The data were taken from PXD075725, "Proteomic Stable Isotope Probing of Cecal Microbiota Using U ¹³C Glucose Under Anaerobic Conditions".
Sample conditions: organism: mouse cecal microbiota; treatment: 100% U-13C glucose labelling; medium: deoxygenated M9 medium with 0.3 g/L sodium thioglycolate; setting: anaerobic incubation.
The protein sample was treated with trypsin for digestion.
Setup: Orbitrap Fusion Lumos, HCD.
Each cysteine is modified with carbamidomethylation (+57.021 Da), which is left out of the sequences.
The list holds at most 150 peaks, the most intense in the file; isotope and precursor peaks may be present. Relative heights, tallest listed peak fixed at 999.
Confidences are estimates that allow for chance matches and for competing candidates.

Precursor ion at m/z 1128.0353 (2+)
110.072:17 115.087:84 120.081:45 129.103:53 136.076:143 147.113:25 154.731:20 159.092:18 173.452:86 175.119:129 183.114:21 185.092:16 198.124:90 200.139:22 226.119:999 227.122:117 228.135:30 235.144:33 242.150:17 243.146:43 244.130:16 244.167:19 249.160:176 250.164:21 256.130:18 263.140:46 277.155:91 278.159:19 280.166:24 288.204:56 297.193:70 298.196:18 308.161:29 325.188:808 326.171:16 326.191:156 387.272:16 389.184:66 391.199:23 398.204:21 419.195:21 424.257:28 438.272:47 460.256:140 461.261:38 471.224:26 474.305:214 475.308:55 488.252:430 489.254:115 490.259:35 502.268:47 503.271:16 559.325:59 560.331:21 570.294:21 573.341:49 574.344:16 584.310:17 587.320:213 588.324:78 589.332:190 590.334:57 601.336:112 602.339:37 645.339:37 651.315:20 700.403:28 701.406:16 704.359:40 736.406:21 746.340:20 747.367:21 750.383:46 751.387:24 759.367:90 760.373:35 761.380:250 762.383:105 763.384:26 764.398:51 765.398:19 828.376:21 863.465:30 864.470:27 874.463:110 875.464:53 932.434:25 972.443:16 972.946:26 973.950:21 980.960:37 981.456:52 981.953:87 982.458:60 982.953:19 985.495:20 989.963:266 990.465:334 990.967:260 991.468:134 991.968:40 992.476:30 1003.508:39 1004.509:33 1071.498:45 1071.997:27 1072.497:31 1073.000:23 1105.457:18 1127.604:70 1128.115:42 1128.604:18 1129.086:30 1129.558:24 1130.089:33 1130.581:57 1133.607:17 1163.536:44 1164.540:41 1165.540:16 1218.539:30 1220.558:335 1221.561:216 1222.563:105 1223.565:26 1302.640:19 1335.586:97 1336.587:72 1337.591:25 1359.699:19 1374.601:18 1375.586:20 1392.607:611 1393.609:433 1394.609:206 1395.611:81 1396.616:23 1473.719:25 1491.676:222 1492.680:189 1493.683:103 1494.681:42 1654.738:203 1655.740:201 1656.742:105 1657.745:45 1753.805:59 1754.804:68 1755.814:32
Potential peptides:
* IYPQVYVGDGCEIGDDSVLR | 99%
Elemental formula: C98H151N25O34S
Precursor mass error: -0.7 ppm
Explained intensity: 84%
Identified fragments: int. PQ at 226.119; int. PQV at 325.188; y13 at 1392.607; y13 M+1 at 1393.609; int. YPQV at 488.252; y11 at 1220.558; y18(2+) M+1 at 990.465; y18(2+) at 989.963; y18(2+) M+2 at 990.967; y7 at 761.380; y14 at 1491.676; y11 M+1 at 1221.561; y4 at 474.305; int. PQVYV at 587.320; y13 M+2 at 1394.609; y15 at 1654.738; y15 M+1 at 1655.740; y5 at 589.332; y14 M+1 at 1492.680; a2 at 249.160; int. PQV M+1 at 326.191; imm. Y at 136.076; y18(2+) M+3 at 991.468; y1 at 175.119; int. PQ M+1 at 227.122; int. YPQV M+1 at 489.254; b5 at 601.336; y8 at 874.463; y7 M+1 at 762.383; y15 M+2 at 1656.742; y11 M+2 at 1222.563; y14 M+2 at 1493.683; y12 at 1335.586; b2 at 277.155; int. PQ-CO at 198.124; y18-NH3(2+) M+1 at 981.953; y13 M+3 at 1395.611; int. PQVYV M+1 at 588.324; y12 M+1 at 1336.587; y16 M+1 at 1754.804; int. YPQ at 389.184; y18-NH3(2+) M+2 at 982.458; y16 at 1753.805; y5 M+1 at 590.334; y2 at 288.204; y4 M+1 at 475.308; y8 M+1 at 875.464; y18-NH3(2+) at 981.456; b6 at 764.398; a5 at 573.341; b4 at 502.268; int. VY at 263.140; y19(2+) at 1071.498; y15 M+3 at 1657.745; y10 at 1163.536; y14 M+3 at 1494.681; y10 M+1 at 1164.540; y6 at 704.359; y9 at 1003.508; y18-H2O(2+) at 980.960; b5 M+1 at 602.339; int. YPQV M+2 at 490.259; y9 M+1 at 1004.509; int. VY-CO at 235.144; y16 M+2 at 1755.814; y19(2+) M+2 at 1072.497; int. QV at 228.135; b7 at 863.465; b7 M+1 at 864.470; y19(2+) M+1 at 1071.997; y7 M+2 at 763.384; y11 M+3 at 1223.565; y12 M+2 at 1337.591; y17-H2O(2+) at 932.434; int. QVY at 391.199; y19(2+) M+3 at 1073.000; int. QV-CO at 200.139; b6-NH3 at 747.367; a2 M+1 at 250.164; a6 at 736.406; y9-H2O at 985.495; y13-NH3 at 1375.586; y14(2+) at 746.340; y18-NH3(2+) M+3 at 982.953; b6 M+1 at 765.398; b2 M+1 at 278.159; y13-H2O at 1374.601; b5-NH3 at 584.310; y10 M+2 at 1165.540; a5 M+1 at 574.344; y3 at 387.272; b4 M+1 at 503.271